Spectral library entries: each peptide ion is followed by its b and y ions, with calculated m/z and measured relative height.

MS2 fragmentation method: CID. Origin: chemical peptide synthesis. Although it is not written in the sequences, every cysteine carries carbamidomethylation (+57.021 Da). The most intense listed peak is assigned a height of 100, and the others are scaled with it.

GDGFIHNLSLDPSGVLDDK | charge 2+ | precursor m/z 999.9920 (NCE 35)
377.1456 3 b4
377.1667 3 y3
471.2274 1 b9(2+)
473.2298 1 y9(2+)
490.2296 6 b5
490.2508 6 y4
527.7695 1 b10(2+)
573.2878 1 y11(2+)
585.2829 1 b11(2+)
589.3192 1 y5
627.2885 7 b6
633.8093 1 b12(2+)
646.3406 4 y6
677.3253 1 b13(2+)
686.8514 1 y13(2+)
733.3727 2 y7
741.3315 7 b7
755.3702 13 b15(2+)
755.3808 13 y14(2+)
830.4254 100 y8
854.4155 15 b8
885.4570 1 y16(2+)
926.9392 1 b18(2+)
941.4476 5 b9
945.4524 13 y9
1054.5316 10 b10
1058.5364 5 y10
1145.5685 18 y11
1169.5586 66 b11
1258.6525 9 y12
1266.6113 1 b12
1353.6433 2 b13
1372.6954 12 y13
1410.6648 1 b14
1509.7333 11 b15
1509.7544 11 y14
1622.8173 3 b16
1622.8384 3 y15
1737.8442 5 b17
1769.9069 1 y16
1826.9283 1 y17
1852.8712 1 b18

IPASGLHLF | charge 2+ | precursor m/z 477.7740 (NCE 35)
166.0863 7 y1
211.1441 4 b2
265.1603 1 y4(2+)
279.1703 7 y2
282.1812 2 b3
337.1870 1 y6(2+)
338.6925 9 b7(2+)
369.2133 1 b4
372.7056 1 y7(2+)
395.2345 19 b8(2+)
416.2292 3 y3
421.2320 100 y8(2+)
426.2347 2 b5
529.3133 1 y4
539.3188 1 b6
586.3348 4 y5
673.3668 4 y6
676.3777 10 b7
744.4039 16 y7
789.4617 6 b8
841.4567 10 y8

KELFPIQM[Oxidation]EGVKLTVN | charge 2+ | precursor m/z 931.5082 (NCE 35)
258.1448 1 b2
333.1768 1 y3
371.2289 7 b3
430.2478 1 y8(2+)
446.2609 3 y4
502.2677 2 b8(2+)
518.2973 45 b4
574.3559 14 y5
595.2997 1 b10(2+)
615.3501 4 b5
624.3369 1 y11(2+)
672.8632 5 y12(2+)
673.4243 9 y6
708.8814 3 b12(2+)
728.4341 19 b6
730.4457 10 y7
746.3974 8 y13(2+)
765.4235 36 b13(2+)
815.9473 33 b14(2+)
856.4927 44 b7
859.4883 6 y8
865.4815 100 b15(2+)
867.4608 8 y15(2+)
1003.5281 6 b8
1006.5237 5 y9
1132.5707 10 b9
1134.5823 6 y10
1189.5922 3 b10
1247.6664 2 y11
1288.6606 29 b11
1344.7191 45 y12
1416.7555 7 b12
1491.7876 6 y13
1529.8396 2 b13
1604.8716 2 y14
1630.8873 1 b14
1729.9557 1 b15
1733.9142 1 y15

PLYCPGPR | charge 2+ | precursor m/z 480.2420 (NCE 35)
175.1190 1 y1
211.1441 21 b2
272.1717 1 y2
293.6419 1 y5(2+)
329.1932 2 y3
374.2074 9 b3
375.1736 3 y6(2+)
426.2459 33 y4
431.7156 2 y7(2+)
534.2381 12 b4
586.2766 27 y5
631.2908 1 b5
688.3123 1 b6
749.3399 100 y6
785.3651 1 b7
862.4240 12 y7